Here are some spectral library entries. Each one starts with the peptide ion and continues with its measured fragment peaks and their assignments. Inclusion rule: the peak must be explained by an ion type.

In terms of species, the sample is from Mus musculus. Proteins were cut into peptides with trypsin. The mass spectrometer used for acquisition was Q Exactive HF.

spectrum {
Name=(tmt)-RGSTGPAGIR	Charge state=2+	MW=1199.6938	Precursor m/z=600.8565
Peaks
112.087 ... 0.138 <R-NH3 immonium>
143.118 ... 0.100 <GI-CO internal>
158.093 ... 0.235 <y1-NH3>
171.113 ... 0.060 <GI internal>
175.119 ... 0.748 <y1>
226.118 ... 0.040 <GPA internal>
230.170 ... 0.340 <cleaved tag>
271.177 ... 0.060 <y2-NH3>
328.198 ... 0.047 <y3-NH3>
344.701 ... 0.062 <b5 2+>
345.225 ... 0.042 <y3>
384.715 ... 0.046 <b6-NH3 2+>
386.272 ... 0.104 <b1>
393.227 ... 0.100 <b6 2+>
428.746 ... 0.110 <b7 2+>
457.258 ... 0.223 <b8 2+>
513.800 ... 0.042 <b9 2+>
570.331 ... 0.163 <y6>
591.848 ... 0.106 <prec-H2O 2+>
592.342 ... 1.000 <prec-NH3 2+>
614.348 ... 0.059 <b4-NH3>
688.393 ... 0.076 <b5>
758.417 ... 0.051 <y8>
798.408 ... 0.049 <y9-NH3>
815.438 ... 0.302 <y9>
828.489 ... 0.125 <a7>
839.460 ... 0.091 <b7-NH3>
856.485 ... 0.051 <b7>
885.511 ... 0.068 <a8>
896.480 ... 0.196 <b8-NH3>
913.505 ... 0.223 <b8>
}
ID confidence: confident, 99%

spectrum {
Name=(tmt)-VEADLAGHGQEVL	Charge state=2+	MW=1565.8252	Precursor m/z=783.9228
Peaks
110.072 ... 1.000 <H immonium>
132.102 ... 0.022 <y1>
167.093 ... 0.188 <GH-CO internal>
186.088 ... 0.123 <GQ internal>
195.088 ... 0.178 <GH internal>
230.170 ... 0.223 <cleaved tag>
240.098 ... 0.018 <QE-H2O internal>
252.110 ... 0.045 <GHG internal>
258.109 ... 0.032 <QE internal>
301.244 ... 0.081 <a1>
315.130 ... 0.074 <GQE internal>
323.147 ... 0.050 <HGQ internal>
329.238 ... 0.117 <b1>
380.168 ... 0.020 <GHGQ internal>
430.287 ... 0.034 <a2>
452.189 ... 0.046 <HGQE internal>
458.282 ... 0.143 <b2>
501.325 ... 0.018 <a3>
511.778 ... 0.164 <b8 2+>
529.319 ... 0.069 <b3>
531.283 ... 0.030 <b9-H2O 2+>
540.289 ... 0.239 <b9 2+>
595.312 ... 0.038 <b10-H2O 2+>
604.318 ... 0.120 <b10 2+>
644.346 ... 0.805 <b4>
659.834 ... 0.024 <b11-H2O 2+>
668.840 ... 0.039 <b11 2+>
729.435 ... 0.043 <a5>
757.431 ... 0.350 <b5>
800.471 ... 0.032 <a6>
828.468 ... 0.383 <b6>
885.490 ... 0.852 <b7>
994.552 ... 0.044 <a8>
1022.547 ... 0.019 <b8>
}
ID confidence: confident, 98%

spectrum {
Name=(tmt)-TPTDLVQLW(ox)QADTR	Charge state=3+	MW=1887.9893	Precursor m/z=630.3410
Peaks
101.072 ... 0.112 <Q immonium>
158.093 ... 0.049 <y1-NH3>
159.092 ... 0.027 <W immonium>
175.119 ... 0.111 <y1>
228.135 ... 0.028 <VQ internal>
230.170 ... 0.266 <cleaved tag>
259.140 ... 0.044 <y2-NH3>
276.167 ... 0.564 <y2>
303.223 ... 0.049 <a1>
314.134 ... 0.047 <PTD internal>
316.165 ... 0.027 <LW(ox) internal>
331.140 ... 0.054 <W(ox)Q internal>
331.218 ... 0.228 <b1>
391.194 ... 0.032 <y3>
462.232 ... 0.051 <y4>
573.264 ... 0.032 <y5-NH3>
590.290 ... 0.098 <y5>
626.337 ... 0.033 <b4-H2O>
644.346 ... 1.000 <b4>
729.435 ... 0.029 <a5>
757.431 ... 0.362 <b5>
792.365 ... 0.156 <y6>
828.503 ... 0.029 <a6>
856.499 ... 0.101 <b6>
905.449 ... 0.098 <y7>
984.559 ... 0.054 <b7>
1016.484 ... 0.056 <y8-NH3>
1033.508 ... 0.067 <y8>
}
ID confidence: fairly confident, 90%

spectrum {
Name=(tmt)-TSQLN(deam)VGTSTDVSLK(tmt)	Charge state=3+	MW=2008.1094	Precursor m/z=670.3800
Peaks
141.066 ... 0.032 <GT-H2O internal>
159.077 ... 0.091 <GT internal>
161.092 ... 0.034 <TS-CO internal>
169.097 ... 0.067 <VS-H2O internal>
171.077 ... 0.168 <TS-H2O internal>
187.108 ... 0.339 <VS internal>
189.087 ... 0.060 <TS internal>
215.103 ... 0.055 <N(deam)V internal>
217.082 ... 0.059 <TD internal>
229.118 ... 0.050 <LN(deam) internal>
230.170 ... 0.448 <cleaved tag>
272.124 ... 0.043 <N(deam)VG internal>
286.104 ... 0.088 <STD-H2O internal>
304.114 ... 0.061 <STD internal>
331.218 ... 0.105 <b1>
376.276 ... 0.830 <y1>
400.240 ... 0.031 <b2-H2O>
418.250 ... 0.140 <b2>
489.361 ... 0.378 <y2>
518.315 ... 0.131 <a3>
528.298 ... 0.079 <b3-H2O>
546.310 ... 0.707 <b3>
558.382 ... 0.037 <y3-H2O>
576.393 ... 0.916 <y3>
631.399 ... 0.144 <a4>
642.364 ... 0.035 <b4-NH3>
659.394 ... 0.487 <b4>
675.462 ... 0.250 <y4>
774.421 ... 1.000 <b5>
790.489 ... 0.134 <y5>
845.494 ... 0.054 <a6>
873.489 ... 0.316 <b6>
891.536 ... 0.062 <y6>
930.511 ... 0.096 <b7>
978.571 ... 0.050 <y7>
1013.544 ... 0.031 <b8-H2O>
1031.557 ... 0.032 <b8>
1334.666 ... 0.034 <b11>
}
ID confidence: confident, 99%